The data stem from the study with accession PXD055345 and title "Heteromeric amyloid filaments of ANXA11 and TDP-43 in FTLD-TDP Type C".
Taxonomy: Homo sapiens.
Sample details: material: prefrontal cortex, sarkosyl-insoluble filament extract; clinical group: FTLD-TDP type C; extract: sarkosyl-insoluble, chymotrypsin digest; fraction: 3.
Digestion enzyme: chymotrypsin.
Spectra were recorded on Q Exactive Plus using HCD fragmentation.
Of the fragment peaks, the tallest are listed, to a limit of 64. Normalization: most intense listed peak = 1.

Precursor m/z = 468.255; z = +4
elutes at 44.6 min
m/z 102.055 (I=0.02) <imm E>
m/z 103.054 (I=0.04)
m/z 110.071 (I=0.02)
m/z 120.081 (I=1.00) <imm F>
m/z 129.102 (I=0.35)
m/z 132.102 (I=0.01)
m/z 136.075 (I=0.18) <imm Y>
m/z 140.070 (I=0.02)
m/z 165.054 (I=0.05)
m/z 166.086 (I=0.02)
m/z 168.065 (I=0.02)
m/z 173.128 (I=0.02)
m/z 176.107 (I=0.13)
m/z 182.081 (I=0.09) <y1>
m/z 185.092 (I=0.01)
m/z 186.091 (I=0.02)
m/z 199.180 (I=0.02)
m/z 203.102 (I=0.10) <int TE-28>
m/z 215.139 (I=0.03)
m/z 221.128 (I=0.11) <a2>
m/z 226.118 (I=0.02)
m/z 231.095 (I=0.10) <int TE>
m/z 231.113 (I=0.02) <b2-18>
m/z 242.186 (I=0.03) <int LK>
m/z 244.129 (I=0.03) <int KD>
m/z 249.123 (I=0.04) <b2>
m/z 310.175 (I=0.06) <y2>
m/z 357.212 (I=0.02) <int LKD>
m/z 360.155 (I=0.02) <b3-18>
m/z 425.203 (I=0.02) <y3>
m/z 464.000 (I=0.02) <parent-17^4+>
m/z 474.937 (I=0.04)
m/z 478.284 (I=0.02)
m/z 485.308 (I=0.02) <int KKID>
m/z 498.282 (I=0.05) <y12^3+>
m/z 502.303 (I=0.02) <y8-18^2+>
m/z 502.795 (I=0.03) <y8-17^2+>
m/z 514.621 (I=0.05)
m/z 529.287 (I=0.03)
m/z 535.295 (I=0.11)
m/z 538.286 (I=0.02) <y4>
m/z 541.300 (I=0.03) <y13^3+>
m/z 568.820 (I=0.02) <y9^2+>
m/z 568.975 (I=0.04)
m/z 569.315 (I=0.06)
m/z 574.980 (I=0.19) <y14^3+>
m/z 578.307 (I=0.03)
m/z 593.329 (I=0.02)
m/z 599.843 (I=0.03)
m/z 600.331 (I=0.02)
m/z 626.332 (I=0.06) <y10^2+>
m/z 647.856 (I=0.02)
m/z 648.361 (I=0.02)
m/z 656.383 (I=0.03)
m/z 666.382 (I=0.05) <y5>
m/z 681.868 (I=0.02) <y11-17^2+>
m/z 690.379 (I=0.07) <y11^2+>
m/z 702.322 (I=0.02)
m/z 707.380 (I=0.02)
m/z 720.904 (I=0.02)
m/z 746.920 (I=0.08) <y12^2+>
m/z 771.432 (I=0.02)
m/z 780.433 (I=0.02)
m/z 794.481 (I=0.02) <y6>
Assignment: FTELKDDQVKKIDKY - confident
Chemical formula: C85H136N20O27 | Calculated monoisotopic mass: 1868.9884 Da | Source protein: Hexokinase-1 (HK1, P19367) | Residues: 11-25